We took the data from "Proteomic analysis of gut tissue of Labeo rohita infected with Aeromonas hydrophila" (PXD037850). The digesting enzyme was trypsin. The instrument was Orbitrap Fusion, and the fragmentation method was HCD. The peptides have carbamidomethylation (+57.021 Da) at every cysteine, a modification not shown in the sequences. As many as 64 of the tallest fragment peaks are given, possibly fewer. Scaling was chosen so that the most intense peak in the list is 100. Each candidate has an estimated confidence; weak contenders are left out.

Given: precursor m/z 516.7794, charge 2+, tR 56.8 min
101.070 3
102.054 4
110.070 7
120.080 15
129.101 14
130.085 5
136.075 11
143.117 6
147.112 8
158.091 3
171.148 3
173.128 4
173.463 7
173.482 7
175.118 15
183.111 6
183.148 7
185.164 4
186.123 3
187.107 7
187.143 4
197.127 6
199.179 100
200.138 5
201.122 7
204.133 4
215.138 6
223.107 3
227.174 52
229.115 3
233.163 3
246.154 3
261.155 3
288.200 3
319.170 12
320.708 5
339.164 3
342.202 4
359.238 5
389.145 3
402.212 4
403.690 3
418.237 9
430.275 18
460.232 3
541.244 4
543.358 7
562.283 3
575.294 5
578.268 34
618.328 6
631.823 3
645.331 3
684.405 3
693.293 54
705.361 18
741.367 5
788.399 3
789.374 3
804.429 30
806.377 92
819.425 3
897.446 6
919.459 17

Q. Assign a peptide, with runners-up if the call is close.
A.
* LLLDCVSGR [high, 85%]
* LILDCVSGR [very low, 15%]
These differ only by I and L, which have the same mass.

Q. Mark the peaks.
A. {"175.12": "y1", "319.17": "y3", "418.24": "y4", "578.27": "y5", "693.29": "y6", "806.38": "y7", "403.69": "y7++", "919.46": "y8", "460.23": "y8++", "227.17": "b2", "158.09": "y1-NH3", "199.18": "a2", "187.11": "internal VS", "201.12": "internal LD-CO", "229.12": "internal LD", "342.20": "internal LLD", "389.15": "internal LDC"}

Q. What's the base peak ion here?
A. The ion observed at m/z 199.179 is a2. It represents the first 2 residues (LL), charge 1+, minus CO.

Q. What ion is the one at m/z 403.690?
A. m/z 403.690 corresponds to y7++, i.e. the last 7 residues (LDCVSGR), charge 2+.

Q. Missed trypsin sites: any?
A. No missed cleavages.